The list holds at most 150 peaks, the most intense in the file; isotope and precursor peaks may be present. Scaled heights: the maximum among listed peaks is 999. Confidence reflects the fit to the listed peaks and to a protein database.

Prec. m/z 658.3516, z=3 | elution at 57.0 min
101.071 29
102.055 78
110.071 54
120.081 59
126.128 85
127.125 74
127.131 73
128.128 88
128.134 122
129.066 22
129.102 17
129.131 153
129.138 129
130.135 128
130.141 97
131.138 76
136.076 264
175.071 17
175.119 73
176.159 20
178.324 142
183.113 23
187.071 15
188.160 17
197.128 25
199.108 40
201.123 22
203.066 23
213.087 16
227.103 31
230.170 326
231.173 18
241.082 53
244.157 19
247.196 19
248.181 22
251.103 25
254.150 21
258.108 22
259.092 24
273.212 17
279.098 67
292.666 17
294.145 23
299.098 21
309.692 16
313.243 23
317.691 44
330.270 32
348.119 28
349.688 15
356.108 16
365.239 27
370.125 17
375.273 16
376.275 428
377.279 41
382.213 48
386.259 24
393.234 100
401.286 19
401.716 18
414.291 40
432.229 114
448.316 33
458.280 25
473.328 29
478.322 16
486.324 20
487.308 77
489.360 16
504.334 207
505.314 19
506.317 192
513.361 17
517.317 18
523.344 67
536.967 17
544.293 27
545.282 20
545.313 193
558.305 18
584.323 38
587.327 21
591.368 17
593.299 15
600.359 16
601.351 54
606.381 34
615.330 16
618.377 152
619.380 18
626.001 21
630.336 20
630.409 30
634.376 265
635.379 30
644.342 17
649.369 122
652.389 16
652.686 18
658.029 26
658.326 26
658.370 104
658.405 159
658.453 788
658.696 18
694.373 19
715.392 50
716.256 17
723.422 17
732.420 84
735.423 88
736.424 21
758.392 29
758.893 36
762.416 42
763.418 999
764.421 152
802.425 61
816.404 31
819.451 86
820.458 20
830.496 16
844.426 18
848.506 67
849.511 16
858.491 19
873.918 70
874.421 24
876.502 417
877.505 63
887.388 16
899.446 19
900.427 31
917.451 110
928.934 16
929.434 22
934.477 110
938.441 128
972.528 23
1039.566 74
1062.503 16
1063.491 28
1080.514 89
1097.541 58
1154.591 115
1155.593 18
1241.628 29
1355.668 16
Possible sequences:
#1 (tmt)-YLQEIYN(deam)SNNQK(tmt): 0.99
Elemental formula: C82[13C]8H139N19[15N]2O28 | Calculated mass: 1972.0308 Da | Precursor mass error: +1.1 ppm | Cleavages seen: 11 of 11 | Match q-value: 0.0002 | Measured neutral mass: 1972.033 Da | Order not fixed by the main ion series: none
Annotation: 763.418 b4, 376.275 y1, 876.502 b5, 230.170 cleaved tag, 634.376 b3, 136.076 imm. Y, 504.334 y2, 506.317 b2, 129.131 reporter ion, 618.377 y3, 764.421 b4 isotope, 129.138 reporter ion, 130.135 reporter ion, 128.134 reporter ion, 1154.591 b7, 934.477 y6, 917.451 y6-NH3, 393.234 b1, 130.141 reporter ion, 1080.514 y7-NH3, 128.128 reporter ion, 735.423 a4, 819.451 y5, 126.128 reporter ion, 732.420 y4, 102.055 imm. E, 487.308 y2-NH3, 131.138 reporter ion, 127.125 reporter ion, 1039.566 b6, 127.131 reporter ion, 848.506 a5, 279.098 int. YN(deam), 877.505 b5 isotope, 802.425 y5-NH3, 1097.541 y7, 601.351 y3-NH3, 715.392 y4-NH3, 377.279 y1 isotope, 606.381 a3, 635.379 b3 isotope, 1241.628 b8, 101.071 imm. Q, 365.239 a1, 251.103 int. YN(deam)-CO, 203.066 int. N(deam)S, 258.108 int. QE, 736.424 a4 isotope, 486.324 y2-H2O, 820.458 y5 isotope, 858.491 b5-H2O, 244.157 y2-NH3^2+, 1155.593 b7 isotope, 401.716 y5-NH3^2+, 231.173 cleaved tag isotope, 619.380 y3 isotope, 175.071 int. N(deam)S-CO, 849.511 a5 isotope, 1355.668 b9, 478.322 a2, 309.692 y3^2+

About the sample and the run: Species: Mus musculus. Tissue proteins extracted, trypsin digested, TMT 10-plex labeled and pooled; acetyl-lysine immunoaffinity enrichment, then TiO2 phosphopeptide enrichment of flow-through; 2D nanoLC-MS/MS on Dionex UltiMate 3000 with Orbitrap Fusion Lumos, MS2 quantification. Recorded for this sample: strain: C57BL/6J; material: quadriceps muscle; extract: TiO2 phosphopeptide enrichment (acetyl-lysine flow-through); sex: female; mixed groups: young, aged, aged + Corylin, pooled reference. The enzyme used for digestion was trypsin. The measurements were made on Orbitrap Fusion Lumos.